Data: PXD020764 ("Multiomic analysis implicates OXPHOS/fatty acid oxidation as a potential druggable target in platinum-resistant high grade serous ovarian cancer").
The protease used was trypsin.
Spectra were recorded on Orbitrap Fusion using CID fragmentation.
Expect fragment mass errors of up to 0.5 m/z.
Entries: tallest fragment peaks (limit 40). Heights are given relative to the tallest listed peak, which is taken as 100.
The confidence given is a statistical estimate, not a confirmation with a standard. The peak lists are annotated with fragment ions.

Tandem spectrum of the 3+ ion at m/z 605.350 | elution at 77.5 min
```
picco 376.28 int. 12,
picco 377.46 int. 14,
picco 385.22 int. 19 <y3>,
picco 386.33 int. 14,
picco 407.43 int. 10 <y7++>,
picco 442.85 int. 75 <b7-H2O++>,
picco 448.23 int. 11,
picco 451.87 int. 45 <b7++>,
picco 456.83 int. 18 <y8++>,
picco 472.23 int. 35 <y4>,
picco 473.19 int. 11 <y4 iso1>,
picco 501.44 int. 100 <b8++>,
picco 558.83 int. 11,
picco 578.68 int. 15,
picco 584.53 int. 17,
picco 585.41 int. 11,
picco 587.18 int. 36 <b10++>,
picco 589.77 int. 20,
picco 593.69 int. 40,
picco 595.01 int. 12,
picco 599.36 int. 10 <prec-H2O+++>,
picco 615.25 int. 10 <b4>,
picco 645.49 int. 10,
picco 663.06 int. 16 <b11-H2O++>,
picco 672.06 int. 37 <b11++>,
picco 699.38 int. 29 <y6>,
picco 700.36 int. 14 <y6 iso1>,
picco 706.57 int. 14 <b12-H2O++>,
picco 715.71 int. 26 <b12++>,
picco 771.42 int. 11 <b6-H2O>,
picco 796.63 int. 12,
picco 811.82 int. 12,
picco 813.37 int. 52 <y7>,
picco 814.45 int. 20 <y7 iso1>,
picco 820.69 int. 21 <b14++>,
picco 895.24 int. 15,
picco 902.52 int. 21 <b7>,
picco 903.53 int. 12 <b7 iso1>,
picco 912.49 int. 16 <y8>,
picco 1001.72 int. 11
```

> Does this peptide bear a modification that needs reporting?
Yes. Reportable: a TMT 6/10/11-plex tag on the N-terminus and acetylation on K11.

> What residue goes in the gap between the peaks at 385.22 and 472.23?
Here the gap is 87.01, a match for serine (S) with its residue mass of 87.03.

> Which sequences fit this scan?
[+229.1629]-QSGLSSLVNGK[+42.0106]SPIR - very high

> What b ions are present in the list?
b4, b7, b8, b10, b11, b12 and b14.